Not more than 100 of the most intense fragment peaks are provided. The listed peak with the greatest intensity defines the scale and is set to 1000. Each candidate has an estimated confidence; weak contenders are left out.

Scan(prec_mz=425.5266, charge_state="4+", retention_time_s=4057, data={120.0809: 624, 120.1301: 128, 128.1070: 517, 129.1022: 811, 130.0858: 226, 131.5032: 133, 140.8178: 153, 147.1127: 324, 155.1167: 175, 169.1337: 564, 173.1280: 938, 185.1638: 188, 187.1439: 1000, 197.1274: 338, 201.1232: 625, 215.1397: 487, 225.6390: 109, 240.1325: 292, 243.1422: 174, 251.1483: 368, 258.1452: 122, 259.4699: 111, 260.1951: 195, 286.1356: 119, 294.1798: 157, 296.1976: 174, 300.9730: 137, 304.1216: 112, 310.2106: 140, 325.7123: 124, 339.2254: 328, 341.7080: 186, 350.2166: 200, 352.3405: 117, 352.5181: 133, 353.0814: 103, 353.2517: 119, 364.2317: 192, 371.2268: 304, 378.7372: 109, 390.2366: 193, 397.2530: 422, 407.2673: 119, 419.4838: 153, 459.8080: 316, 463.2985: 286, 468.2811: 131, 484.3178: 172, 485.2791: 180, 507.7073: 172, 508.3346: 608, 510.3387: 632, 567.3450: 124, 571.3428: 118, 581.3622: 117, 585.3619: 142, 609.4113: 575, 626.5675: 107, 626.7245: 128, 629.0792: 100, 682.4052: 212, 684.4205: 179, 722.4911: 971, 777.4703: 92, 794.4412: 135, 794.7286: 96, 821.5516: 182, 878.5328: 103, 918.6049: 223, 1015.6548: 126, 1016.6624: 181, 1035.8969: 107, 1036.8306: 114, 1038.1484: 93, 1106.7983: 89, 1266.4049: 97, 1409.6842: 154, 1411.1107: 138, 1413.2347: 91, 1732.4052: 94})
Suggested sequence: VTLEKLPPVLVLHLK (almost certain)
PTMs: none | Molecular formula: C82H143N19O19 | Monoisotopic mass: 1698.0808 Da | Precursor error: -2.0 ppm | Protein's organism: Homo sapiens | Order taken from the database: V1-T2, L3-K5
Peak identities:
| m/z | ion |
|---|---|
| 129.10 | y1-H2O |
| 130.09 | y1-NH3 |
| 147.11 | y1 |
| 173.13 | a2 |
| 201.12 | b2 |
| 260.20 | y2 |
| 294.18 | int. PPV |
| 296.20 | b3-H2O |
| 310.21 | int. PVL |
| 339.23 | y9+++ |
| 350.22 | int. VLH |
| 364.23 | int. LHL |
| 371.23 | int. LEK |
| 397.25 | y3 |
| 459.81 | y8++ |
| 463.30 | int. LVLH |
| 468.28 | int. EKLP |
| 508.33 | y9++ |
| 510.34 | y4 |
| 571.34 | b5 |
| 609.41 | y5 |
| 684.42 | b6 |
| 722.49 | y6 |
| 821.55 | y7 |
| 878.53 | b8 |
| 918.60 | y8 |
| 1015.65 | y9 |

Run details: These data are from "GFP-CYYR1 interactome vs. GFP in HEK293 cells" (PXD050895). Sample organism: Homo sapiens. Conditions of this sample: strain: HEK293; material: cell lysate; extract: GFP-Trap affinity pull-down. Protease used: trypsin. MS instrument: Q Exactive HF-X | fragmentation: HCD.